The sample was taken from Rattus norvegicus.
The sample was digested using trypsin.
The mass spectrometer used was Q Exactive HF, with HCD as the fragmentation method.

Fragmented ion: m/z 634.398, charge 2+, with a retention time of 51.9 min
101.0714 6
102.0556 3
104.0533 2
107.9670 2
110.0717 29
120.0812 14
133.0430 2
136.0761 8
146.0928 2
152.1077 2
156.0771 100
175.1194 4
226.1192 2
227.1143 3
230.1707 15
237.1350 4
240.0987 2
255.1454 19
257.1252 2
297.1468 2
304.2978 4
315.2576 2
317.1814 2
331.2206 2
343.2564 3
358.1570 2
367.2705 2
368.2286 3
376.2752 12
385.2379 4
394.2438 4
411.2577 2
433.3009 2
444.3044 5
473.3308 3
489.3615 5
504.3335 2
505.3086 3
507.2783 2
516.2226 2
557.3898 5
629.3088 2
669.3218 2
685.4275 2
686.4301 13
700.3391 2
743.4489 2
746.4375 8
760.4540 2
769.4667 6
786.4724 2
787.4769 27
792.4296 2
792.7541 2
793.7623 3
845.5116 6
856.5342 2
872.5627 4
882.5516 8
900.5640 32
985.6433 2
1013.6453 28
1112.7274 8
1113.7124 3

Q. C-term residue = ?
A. Residue: histidine (H).

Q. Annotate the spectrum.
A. 156.0771 -> y1 +H; 255.1454 -> y2 +V; 368.2286 -> y3 +L; 331.2206 -> b1 +(+229.16)-T; 444.3044 -> b2 +L; 557.3898 -> b3 +L; 686.4301 -> b4 +E; 787.4769 -> b5 +T; 900.5640 -> b6 +L; 1013.6453 -> b7 +L; 1112.7274 -> b8 +V; 237.1350 -> y2-18; 769.4667 -> b5-18; 882.5516 -> b6-18; 872.5627 -> a6; 102.0556 -> immonium E; 110.0717 -> immonium H; 230.1707 -> whole tag

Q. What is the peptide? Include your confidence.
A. (+229.16)-TLLETLLVH (prob. 0.99)

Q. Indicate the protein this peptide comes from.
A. Protocadherin 1 (Pcdh1, A0A8I5XVV3), residues 813 to 821.

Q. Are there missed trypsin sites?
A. No, none.

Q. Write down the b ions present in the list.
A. b1, b2, b3, b4, b5, b6, b7 and b8.